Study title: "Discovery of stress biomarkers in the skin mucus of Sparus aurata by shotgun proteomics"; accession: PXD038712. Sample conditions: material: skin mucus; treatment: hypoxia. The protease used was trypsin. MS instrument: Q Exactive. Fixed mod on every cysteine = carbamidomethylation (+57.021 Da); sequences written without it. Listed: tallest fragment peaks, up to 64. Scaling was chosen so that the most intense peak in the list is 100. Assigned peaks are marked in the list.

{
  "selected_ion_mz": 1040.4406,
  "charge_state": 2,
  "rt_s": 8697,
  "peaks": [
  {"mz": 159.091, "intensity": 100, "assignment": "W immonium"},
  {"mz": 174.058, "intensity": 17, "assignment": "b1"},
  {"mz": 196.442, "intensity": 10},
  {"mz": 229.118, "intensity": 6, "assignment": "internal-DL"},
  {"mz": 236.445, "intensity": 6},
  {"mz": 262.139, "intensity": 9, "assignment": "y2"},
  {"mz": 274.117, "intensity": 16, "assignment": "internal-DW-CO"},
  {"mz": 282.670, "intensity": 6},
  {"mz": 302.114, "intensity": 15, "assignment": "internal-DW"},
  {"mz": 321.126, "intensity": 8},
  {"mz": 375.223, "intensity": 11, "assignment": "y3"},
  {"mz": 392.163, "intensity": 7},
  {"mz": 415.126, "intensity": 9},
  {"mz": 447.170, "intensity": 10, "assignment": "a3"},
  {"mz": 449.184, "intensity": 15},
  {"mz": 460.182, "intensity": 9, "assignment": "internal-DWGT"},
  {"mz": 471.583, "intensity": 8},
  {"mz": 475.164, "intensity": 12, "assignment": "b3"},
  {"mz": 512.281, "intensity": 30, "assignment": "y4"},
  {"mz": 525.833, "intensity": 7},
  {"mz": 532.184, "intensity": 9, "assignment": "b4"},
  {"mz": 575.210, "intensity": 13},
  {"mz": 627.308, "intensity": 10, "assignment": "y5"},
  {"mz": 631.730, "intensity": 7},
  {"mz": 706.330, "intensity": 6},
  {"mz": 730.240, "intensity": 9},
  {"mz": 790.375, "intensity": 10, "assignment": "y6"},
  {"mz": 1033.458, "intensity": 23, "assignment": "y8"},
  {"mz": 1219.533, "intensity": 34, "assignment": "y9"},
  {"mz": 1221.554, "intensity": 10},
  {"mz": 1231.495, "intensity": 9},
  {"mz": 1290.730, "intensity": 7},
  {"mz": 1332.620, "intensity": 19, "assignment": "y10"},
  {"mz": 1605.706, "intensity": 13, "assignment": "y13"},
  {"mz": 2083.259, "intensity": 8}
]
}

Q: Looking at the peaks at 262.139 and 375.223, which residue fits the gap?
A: The match is leucine or isoleucine (L/I): gap 113.084, residue mass 113.084.

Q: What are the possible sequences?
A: [Acetyl]-MDWGTDLWDQYDHIDK (0.99)

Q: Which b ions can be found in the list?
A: b1, b3 and b4.

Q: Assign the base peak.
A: At m/z 159.091: W immonium, corresponding to the immonium ion of tryptophan.

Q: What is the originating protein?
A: Thyroid hormone receptor interactor 10 (TRIP10, A0A671TZK2), residues 1 to 16.

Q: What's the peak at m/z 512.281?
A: The ion at m/z 512.281 is y4, corresponding to the last 4 residues (HIDK), charge 1+.